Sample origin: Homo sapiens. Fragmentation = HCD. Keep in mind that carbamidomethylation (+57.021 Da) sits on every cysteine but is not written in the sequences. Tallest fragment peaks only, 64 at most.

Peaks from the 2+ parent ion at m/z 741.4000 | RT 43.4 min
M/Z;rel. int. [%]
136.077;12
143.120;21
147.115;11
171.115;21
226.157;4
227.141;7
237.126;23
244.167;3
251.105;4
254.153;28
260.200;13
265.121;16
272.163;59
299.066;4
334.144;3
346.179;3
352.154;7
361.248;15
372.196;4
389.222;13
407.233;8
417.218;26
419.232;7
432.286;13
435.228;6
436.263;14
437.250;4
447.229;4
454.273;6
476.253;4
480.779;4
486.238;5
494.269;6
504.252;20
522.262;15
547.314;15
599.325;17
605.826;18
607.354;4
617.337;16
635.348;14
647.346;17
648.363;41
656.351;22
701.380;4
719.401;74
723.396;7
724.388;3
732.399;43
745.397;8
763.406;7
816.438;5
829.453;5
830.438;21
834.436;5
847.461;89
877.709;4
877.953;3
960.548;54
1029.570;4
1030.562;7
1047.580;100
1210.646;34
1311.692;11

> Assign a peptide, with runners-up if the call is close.
GLTYSLQATDATLK
How sure: confident
Lower-ranked matches: n/a

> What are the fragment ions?
- 1047.580: y10
- 847.461: y8
- 719.401: y7
- 272.163: b3
- 960.548: y9
- 732.399: p-H2O(2+)
- 648.363: y6
- 1210.646: y11
- 254.153: b3-H2O
- 417.218: b4-H2O
- 237.126: internal TY-CO
- 656.351: y12(2+)
- 171.115: b2
- 830.438: y8-NH3
- 143.120: a2
- 504.252: b5-H2O
- 605.826: y11(2+)
- 647.346: y12-H2O(2+)
- 265.121: internal TY
- 617.337: b6-H2O
- 547.314: y5
- 522.262: b5
- 361.248: y3
- 635.348: b6
- 432.286: y4
- 260.200: y2
- 136.077: imm(Y)
- 147.115: y1
- 1311.692: y12
- 407.233: a4
- 745.397: b7-H2O
- 352.154: internal TYS
- 1030.562: y10-NH3
- 763.406: b7
- 435.228: b4
- 494.269: a5
- 829.453: y8-H2O
- 816.438: b8-H2O
- 607.354: a6
- 251.105: internal YS
- 480.779: y9(2+)
- 1029.570: y10-H2O
- 334.144: internal TYS-H2O
- 244.167: a3

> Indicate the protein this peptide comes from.
Tetratricopeptide repeat protein 7A (TTC7A, Q9ULT0), residues 494 to 507.

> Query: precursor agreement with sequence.
The error is +5.5 ppm, given a calculated m/z of 741.3959.

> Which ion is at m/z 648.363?
m/z 648.363 is identified as y6, representing the last 6 residues (TDATLK), charge 1+.